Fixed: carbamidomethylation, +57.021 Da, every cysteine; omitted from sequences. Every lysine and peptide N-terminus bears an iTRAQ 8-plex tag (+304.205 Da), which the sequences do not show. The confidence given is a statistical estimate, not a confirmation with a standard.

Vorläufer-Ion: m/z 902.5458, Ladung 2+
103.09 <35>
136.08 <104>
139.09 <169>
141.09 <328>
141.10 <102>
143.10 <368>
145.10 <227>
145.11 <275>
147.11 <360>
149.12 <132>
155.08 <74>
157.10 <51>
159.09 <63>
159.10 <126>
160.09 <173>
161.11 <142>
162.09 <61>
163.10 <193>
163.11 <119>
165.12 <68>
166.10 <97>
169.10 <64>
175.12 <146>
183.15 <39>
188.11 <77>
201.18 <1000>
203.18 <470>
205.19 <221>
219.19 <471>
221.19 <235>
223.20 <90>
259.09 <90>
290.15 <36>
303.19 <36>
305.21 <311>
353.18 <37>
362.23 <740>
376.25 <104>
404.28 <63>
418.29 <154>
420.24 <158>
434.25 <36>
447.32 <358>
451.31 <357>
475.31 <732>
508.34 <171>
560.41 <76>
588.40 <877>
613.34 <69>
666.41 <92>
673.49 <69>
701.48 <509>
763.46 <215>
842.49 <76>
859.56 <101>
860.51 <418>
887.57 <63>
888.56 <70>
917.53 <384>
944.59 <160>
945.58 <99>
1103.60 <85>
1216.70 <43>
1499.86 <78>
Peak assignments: 451.31 -> y1+, 508.34 -> y2+, 666.41 -> y4+, 763.46 -> y5+, 860.51 -> y6+, 917.53 -> y7+, 1103.60 -> y8+, 1216.70 -> y9+, 362.23 -> b1+, 475.31 -> b2+, 588.40 -> b3+, 701.48 -> b4+, 887.57 -> b5+, 944.59 -> b6+, 842.49 -> y6-H2O+, 447.32 -> a2+, 560.41 -> a3+, 673.49 -> a4+, 155.08 -> int(GP), 353.18 -> int(PPGT), 159.09 -> imm(W), 305.21 -> intact tag
Possible sequences:
- GILLWGPPGTGK	very strong, 99%
Mods: only the fixed ones | Chemical formula: C71[13C]14H138N20[15N]2O20 | Theoretical neutral mass: 1803.0868 Da | Bonds covered: 10 of 11 | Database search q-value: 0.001 | Source protein: Cell division protein (ftsH, B0JPM0) | Species: Microcystis aeruginosa | Neutral mass: 1803.077 Da

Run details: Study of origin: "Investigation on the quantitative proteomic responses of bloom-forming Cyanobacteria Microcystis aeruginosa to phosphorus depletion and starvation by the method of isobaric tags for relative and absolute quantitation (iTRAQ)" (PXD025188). Source organism: Microcystis aeruginosa. Sample conditions: strain: FACHB-905; material: cells; medium: BG-11 with varied phosphorus; time: 7 days; mixed conditions: phosphorus 5.4 mg/L (2 replicates), 0.054 mg/L (3 replicates), 0 mg/L (3 replicates); fraction: SCX fraction 6. Proteolysis: trypsin. Acquired on Q Exactive HF with HCD.